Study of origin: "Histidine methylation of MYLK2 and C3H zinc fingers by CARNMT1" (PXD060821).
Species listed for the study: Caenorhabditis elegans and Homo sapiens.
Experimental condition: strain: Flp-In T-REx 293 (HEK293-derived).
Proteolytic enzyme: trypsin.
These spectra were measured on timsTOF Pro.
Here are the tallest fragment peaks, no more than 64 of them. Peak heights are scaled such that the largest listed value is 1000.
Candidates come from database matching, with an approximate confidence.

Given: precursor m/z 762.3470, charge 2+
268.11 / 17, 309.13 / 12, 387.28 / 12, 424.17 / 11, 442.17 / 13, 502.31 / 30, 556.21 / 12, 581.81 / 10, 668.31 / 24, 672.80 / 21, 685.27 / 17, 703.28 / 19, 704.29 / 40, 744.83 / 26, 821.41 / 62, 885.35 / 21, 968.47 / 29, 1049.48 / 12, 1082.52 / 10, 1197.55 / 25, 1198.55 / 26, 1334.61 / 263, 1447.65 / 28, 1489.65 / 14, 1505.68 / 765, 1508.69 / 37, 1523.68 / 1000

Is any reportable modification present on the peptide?
Yes, as follows: acetylation on the N-terminus.

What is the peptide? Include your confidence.
1) (ac)-FHDNFGFDDLVR 85%

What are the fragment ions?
[(309.13, "b2-H2O+"), (387.28, "y3+"), (424.17, "b3-H2O+"), (442.17, "b3+"), (502.31, "y4+"), (556.21, "b4+"), (685.27, "b5-H2O+"), (703.28, "b5+"), (821.41, "y7+"), (968.47, "y8+"), (1082.52, "y9+"), (1197.55, "y10+"), (1198.55, "y10+ isotope"), (1334.61, "y11+"), (1523.68, "precursor+")]